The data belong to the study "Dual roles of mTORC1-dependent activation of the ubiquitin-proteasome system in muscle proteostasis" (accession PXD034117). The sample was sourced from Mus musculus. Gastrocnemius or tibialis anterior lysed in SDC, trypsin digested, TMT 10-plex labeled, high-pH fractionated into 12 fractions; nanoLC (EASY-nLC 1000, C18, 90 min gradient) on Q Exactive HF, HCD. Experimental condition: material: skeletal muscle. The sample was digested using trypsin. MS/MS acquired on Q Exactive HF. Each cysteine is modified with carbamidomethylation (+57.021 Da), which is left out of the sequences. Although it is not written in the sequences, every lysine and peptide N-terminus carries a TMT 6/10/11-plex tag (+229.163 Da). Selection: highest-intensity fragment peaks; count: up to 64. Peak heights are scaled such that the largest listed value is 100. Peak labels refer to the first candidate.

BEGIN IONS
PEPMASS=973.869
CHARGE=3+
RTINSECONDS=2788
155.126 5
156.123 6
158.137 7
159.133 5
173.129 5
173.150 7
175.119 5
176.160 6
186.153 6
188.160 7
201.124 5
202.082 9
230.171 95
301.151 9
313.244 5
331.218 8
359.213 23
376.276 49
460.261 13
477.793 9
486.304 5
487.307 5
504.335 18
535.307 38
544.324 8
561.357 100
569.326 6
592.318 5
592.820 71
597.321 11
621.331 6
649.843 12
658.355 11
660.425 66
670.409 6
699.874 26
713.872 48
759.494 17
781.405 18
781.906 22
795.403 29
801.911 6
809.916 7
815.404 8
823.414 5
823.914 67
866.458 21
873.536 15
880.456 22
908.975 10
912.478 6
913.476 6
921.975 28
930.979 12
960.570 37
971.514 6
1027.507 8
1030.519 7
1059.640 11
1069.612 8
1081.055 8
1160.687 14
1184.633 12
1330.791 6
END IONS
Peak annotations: 376.276: y1 +K, 504.335: y2 +Q, 561.357: y3 +G, 660.425: y4 +V, 759.494: y5 +V, 873.536: y6 +N, 960.570: y7 +S, 1059.640: y8 +V, 1160.687: y9 +T, 1330.791: y11 +GI, 359.213: b1 +E, 460.261: b2 +T, 597.321: b3 +H, 477.793: b4++ +K, 1069.612: b5 +D, 535.307: b5++, 1184.633: b6 +D, 592.820: b6++, 621.331: b7++ +G, 649.843: b8++ +G, 713.872: b9++ +Q, 795.403: b10++ +Y, 823.914: b11++ +G, 880.456: b12++ +I, 930.979: b13++ +T, 1081.055: b16++ +VSN, 487.307: y2-NH3, 815.404: b11-NH3++, 921.975: b13-H2O++, 971.514: b14-H2O++, 331.218: a1, 569.326: a3, 173.129: int. TV-CO, 201.124: int. TV, 202.082: int. SN, 301.151: int. VSN, 230.171: tag ion
Call: ETHKDDGGQYGITVSNVVGQK (0.99)
Bond coverage: 20 of 20; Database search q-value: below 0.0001; Order not shown by the fragments: none